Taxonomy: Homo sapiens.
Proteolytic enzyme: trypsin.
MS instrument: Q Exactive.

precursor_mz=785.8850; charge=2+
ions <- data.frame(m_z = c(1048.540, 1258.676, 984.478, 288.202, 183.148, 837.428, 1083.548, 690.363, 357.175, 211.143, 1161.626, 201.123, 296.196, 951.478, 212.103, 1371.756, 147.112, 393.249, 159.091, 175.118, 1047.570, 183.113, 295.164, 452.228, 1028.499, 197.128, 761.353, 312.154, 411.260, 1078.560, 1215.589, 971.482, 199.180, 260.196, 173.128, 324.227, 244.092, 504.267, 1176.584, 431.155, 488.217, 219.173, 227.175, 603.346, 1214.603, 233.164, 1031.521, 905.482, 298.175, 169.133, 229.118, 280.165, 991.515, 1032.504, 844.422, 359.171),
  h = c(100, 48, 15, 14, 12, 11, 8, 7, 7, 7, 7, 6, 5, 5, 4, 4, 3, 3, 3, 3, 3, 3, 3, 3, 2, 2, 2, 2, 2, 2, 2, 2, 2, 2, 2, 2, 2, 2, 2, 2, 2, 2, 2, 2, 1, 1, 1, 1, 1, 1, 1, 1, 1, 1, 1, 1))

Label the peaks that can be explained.
147.112 y1 +K; 260.196 y2 +I; 504.267 y4 +ED; 984.478 y7 +FFW; 1083.548 y8 +V; 1214.603 y9 +M; 229.118 b2 +LD; 357.175 b3 +Q; 488.217 b4 +M; 201.123 a2; 159.091 immonium W

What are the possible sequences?
LDQMVFFWEDIK (very strong, 99%)

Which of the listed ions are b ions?
b2, b3 and b4.

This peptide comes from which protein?
Microtubule-actin cross-linking factor 1, isoforms 6/7 (MACF1, O94854), residues 2105 to 2116.

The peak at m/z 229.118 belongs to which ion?
The ion b2 gives the peak at m/z 229.118; it corresponds to the first 2 residues (LD), charge 1+.